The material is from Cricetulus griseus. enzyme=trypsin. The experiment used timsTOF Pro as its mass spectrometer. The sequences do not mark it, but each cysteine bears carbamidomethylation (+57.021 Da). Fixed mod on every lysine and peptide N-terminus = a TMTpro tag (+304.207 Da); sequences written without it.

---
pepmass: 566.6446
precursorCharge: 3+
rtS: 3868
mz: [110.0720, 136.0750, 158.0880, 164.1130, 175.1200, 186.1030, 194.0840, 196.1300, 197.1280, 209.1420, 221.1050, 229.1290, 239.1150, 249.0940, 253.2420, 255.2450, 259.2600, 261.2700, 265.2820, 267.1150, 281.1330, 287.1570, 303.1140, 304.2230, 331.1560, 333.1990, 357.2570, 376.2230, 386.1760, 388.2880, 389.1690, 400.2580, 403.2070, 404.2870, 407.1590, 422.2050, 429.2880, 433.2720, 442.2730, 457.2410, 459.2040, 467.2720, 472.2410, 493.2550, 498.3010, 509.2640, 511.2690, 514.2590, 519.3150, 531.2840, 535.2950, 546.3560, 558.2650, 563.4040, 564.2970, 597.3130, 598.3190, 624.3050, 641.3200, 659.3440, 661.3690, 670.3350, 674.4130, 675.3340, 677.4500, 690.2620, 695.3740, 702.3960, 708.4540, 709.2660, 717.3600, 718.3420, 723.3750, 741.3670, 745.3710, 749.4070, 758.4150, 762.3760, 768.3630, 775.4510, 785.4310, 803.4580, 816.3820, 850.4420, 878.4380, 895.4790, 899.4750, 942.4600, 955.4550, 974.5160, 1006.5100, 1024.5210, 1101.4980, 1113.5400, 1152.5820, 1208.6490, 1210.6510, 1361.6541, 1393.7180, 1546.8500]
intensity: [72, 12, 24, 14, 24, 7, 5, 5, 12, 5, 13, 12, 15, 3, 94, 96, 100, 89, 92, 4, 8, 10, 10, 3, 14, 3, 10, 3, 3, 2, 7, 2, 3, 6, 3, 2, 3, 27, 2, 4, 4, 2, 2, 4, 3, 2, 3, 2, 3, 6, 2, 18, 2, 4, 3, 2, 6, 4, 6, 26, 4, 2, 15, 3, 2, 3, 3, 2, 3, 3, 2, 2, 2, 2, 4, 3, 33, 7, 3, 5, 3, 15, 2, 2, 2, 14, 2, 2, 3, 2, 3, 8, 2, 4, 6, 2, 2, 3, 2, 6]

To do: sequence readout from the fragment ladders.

The precursor is at m/z 566.6446, its charge is 3+, and its neutral mass is 1696.912 Da.

y ions read from the C-terminal end; the starting point is water plus a proton (19.018):
y1 175.1200: +156.1022 = R
y? 531.2840: +356.1640 = a gap that this step does not resolve
y? 659.3440: +128.0600 = Q
y? 758.4150: +99.0710 = V
y? 895.4790: +137.0640 = H
y? 1024.5210: +129.0420 = E
y? 1152.5820: +128.0610 = Q
MH+ exceeds the last y ion by 545.34, corresponding to a gap consistent with L/I + Q, after taking off the terminal +304.21

Reading from the N-terminal end, the b series starts at a proton (1.007):
b1 433.2720: +432.2647 = Q with the terminal +304.21
b2 546.3560: +113.0840 = L/I
b3 674.4130: +128.0570 = Q
b4 803.4580: +129.0450 = E

So far the sequence reads QLQEHVQ<356.1640>R, with masses in place of the unread parts. I and L are not distinguished.

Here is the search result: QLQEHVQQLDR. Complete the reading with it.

356.1640 = QLD (calculated 356.170)
The peptide's calculated mass is 1696.918 Da.

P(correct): 99%
Interpreted peaks:
  110.0720 imm. H
  175.1200 y1+
  433.2720 b1+
  493.2550 int HVQQ
  514.2590 y4-NH3+
  531.2840 y4+
  546.3560 b2+
  659.3440 y5+
  674.4130 b3+
  758.4150 y6+
  803.4580 b4+
  878.4380 y7-NH3+
  895.4790 y7+
  1006.5100 y8-H2O+
  1024.5210 y8+
  1152.5820 y9+